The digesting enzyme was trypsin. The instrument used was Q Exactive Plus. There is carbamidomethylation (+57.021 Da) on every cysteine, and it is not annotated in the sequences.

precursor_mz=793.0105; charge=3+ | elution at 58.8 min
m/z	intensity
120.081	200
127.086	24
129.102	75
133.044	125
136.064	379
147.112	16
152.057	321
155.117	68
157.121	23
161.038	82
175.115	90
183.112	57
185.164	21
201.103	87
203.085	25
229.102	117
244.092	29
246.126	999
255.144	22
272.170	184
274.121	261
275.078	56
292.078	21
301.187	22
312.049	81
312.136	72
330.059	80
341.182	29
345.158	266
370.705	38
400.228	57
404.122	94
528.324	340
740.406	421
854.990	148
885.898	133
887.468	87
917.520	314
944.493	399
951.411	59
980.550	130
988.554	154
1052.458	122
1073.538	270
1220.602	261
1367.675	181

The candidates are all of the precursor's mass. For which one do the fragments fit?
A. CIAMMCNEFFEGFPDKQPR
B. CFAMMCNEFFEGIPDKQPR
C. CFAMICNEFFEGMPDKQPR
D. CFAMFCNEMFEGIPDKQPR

CIAMMCNEFFEGFPDKQPR, option A. The number of matched b and y ions is 15 for A, 5 for B, 5 for C and 5 for D.

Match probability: 99%
Assigned peaks: [(120.081, "F immonium"), (133.044, "a1"), (203.085, "internal-AM"), (244.092, "internal-NE"), (246.126, "a2"), (255.144, "y2-NH3"), (272.170, "y2"), (274.121, "b2"), (275.078, "internal-CN"), (292.078, "internal-MC"), (341.182, "internal-PDK"), (345.158, "b3"), (370.705, "y6^2"), (400.228, "y3"), (404.122, "internal-CNE"), (528.324, "y4"), (740.406, "y6"), (885.898, "y14^2"), (887.468, "y7"), (944.493, "y8"), (951.411, "y15^2"), (1052.458, "y17^2"), (1073.538, "y9"), (1220.602, "y10"), (1367.675, "y11")]